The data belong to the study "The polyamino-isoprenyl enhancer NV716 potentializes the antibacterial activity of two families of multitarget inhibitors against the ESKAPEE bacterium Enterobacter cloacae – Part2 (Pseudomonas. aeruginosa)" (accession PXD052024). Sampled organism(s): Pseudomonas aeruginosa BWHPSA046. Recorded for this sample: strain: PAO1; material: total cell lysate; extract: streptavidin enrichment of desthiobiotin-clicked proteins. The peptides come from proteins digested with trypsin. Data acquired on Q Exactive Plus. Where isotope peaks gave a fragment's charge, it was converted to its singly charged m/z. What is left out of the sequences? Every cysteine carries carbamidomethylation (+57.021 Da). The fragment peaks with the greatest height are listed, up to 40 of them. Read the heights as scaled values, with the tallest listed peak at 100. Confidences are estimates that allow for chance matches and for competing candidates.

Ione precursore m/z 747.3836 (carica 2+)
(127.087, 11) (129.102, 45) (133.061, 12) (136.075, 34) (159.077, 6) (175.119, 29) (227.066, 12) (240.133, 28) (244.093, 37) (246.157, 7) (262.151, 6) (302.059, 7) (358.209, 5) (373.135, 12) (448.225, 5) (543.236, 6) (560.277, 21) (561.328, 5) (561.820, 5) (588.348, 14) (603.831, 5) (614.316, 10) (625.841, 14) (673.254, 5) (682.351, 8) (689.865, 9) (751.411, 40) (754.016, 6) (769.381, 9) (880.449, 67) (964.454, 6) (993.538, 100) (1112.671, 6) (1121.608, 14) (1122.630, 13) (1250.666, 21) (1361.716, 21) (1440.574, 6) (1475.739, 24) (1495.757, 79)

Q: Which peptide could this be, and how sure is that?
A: DQEKLEYQLATR 99%

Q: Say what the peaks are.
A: 175.119 = y1 +R, 588.348 = y5, 751.411 = y6 +Y, 880.449 = y7 +E, 993.538 = y8 +L, 1250.666 = y10 +EK, 625.841 = y10++, 689.865 = y11++ +Q, 244.093 = b2 +DQ, 373.135 = b3 +E, 614.316 = b5 +KL, 1361.716 = y11-NH3, 227.066 = b2-NH3, 136.075 = Y immonium

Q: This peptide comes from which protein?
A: Transaldolase (tal, Q9I047), residues 295 to 306.

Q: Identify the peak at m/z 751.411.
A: The peak at m/z 751.411 is y6: the last 6 residues (YQLATR), charge 1+.